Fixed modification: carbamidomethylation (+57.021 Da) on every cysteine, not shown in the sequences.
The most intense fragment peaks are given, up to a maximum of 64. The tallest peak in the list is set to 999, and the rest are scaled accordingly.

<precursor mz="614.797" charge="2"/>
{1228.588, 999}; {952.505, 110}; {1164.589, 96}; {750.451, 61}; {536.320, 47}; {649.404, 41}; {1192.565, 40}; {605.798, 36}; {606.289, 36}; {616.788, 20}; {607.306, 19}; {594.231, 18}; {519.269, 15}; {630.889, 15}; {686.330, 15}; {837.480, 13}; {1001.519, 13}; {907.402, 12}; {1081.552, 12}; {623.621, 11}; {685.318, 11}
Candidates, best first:
1. M(+15.99)EDSTLK(+86.04)FR: fairly confident
Theoretical neutral mass: 1227.5805 Da
Intensity explained: 83%
Bonds covered: 7 of 8
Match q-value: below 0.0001
Source protein: Sulfotransferase 1 family member D1 (Sult1d1, Q3UZZ6)
Precursor neutral mass: 1227.579 Da
Residues whose order the peaks leave open: F8-R9
Fragment ions:
ion	m/z
y3	536.320
precursor-H2O^2	605.798
precursor-NH3^2	606.289
y4	649.404
y5	750.451
y6	837.480
b7	907.402
y7	952.505
y8	1081.552
precursor	1228.588

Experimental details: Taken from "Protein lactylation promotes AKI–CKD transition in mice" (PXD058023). The sample under study is from Mus musculus. The sample: material: kidney. The protein sample was treated with trypsin for digestion. Tandem mass spectra were obtained on timsTOF Pro. These are deconvoluted peaks, so an ion of higher charge, the precursor included, can appear at its 1+ m/z.